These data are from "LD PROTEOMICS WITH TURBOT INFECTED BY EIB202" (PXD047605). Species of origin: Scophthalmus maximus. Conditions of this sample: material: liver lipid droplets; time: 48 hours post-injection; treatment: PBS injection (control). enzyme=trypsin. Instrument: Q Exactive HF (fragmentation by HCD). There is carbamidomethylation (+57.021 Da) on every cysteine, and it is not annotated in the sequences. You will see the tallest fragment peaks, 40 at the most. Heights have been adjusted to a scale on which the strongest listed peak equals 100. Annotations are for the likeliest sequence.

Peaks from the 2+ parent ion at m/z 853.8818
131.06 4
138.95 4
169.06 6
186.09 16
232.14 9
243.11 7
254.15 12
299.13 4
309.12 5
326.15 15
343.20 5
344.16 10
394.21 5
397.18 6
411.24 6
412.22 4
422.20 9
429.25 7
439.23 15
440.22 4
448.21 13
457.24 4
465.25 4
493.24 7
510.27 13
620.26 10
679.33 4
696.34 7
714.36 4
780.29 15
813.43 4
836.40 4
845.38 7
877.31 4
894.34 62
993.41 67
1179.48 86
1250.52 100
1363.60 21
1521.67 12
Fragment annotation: 169.06 -> b2-17, 186.09 -> b2, 232.14 -> y2, 243.11 -> b3, 326.15 -> b4-18, 343.20 -> int(GTIA), 344.16 -> b4, 429.25 -> a5, 439.23 -> b5-18, 448.21 -> y4, 457.24 -> b5, 510.27 -> b6-18, 620.26 -> y6, 696.34 -> b7-18, 714.36 -> b7, 780.29 -> y7, 813.43 -> b8, 877.31 -> y8-17, 894.34 -> y8, 993.41 -> y9, 1179.48 -> y10, 1250.52 -> y11, 1363.60 -> y12, 1521.67 -> y14
Call: GQGTIAWVNCGDSEGR
Confidence in the match: firm
Modified residues: only the fixed ones
Chemical formula: C69H107N23O26S
Monoisotopic mass: 1705.7478 Da
Explained intensity: 85%
Backbone bonds with an ion: 11 of 15
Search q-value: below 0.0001
Measured neutral mass: 1705.749 Da